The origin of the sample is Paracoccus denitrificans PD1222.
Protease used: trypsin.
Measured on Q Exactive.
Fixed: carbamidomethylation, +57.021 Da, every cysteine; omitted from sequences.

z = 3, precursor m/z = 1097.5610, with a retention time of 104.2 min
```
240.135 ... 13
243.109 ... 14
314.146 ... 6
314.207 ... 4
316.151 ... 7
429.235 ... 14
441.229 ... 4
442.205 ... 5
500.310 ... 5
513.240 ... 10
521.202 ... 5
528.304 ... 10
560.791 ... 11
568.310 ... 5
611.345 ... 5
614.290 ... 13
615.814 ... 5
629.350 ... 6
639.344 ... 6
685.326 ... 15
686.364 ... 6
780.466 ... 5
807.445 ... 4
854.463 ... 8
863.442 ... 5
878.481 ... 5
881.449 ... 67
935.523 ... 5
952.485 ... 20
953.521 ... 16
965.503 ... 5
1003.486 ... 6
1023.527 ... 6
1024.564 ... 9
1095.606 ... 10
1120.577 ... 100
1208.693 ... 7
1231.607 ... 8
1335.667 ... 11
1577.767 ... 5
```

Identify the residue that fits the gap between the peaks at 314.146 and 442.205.
A residue mass of 128.059, that of glutamine (Q), matches the observed gap of 128.059.

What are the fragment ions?
m/z 243.109: y2 +SH
m/z 314.146: y3 +A
m/z 442.205: y4 +Q
m/z 513.240: y5 +A
m/z 614.290: y6 +T
m/z 685.326: y7 +A
m/z 881.449: y9 +PV
m/z 441.229: y9^2+
m/z 952.485: y10 +A
m/z 1023.527: y11 +A
m/z 1120.577: y12 +P
m/z 560.791: y12^2+
m/z 1335.667: y14 +SQ
m/z 1577.767: y16 +NQ
m/z 314.207: b3 +LVT
m/z 429.235: b4 +D
m/z 528.304: b5 +V
m/z 629.350: b6 +T
m/z 854.463: b9 +GPA
m/z 1024.564: b11 +VA
m/z 1095.606: b12 +A
m/z 1208.693: b13 +L
m/z 863.442: y9-18
m/z 1231.607: y13-17
m/z 615.814: y13-18^2+
m/z 611.345: b6-18
m/z 935.523: b10-18
m/z 500.310: a5
m/z 240.135: int(PAA)
m/z 316.151: int(VTD)
m/z 521.202: int(QDYN)
m/z 568.310: int(PVATAQ)

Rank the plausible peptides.
LVTDVTGPAVAALVQDYNQSQPAAPVATAQASH - almost certain, 99%

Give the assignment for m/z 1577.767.
That's y16 at m/z 1577.767, in other words the last 16 residues (NQSQPAAPVATAQASH), charge 1+.

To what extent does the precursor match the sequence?
With a calculated m/z of 1097.5599, the error comes to +1.0 ppm.

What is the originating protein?
NADH-quinone oxidoreductase chain 13 (nqo13, P29925), residues 481 to 513.

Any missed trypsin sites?
No missed cleavages.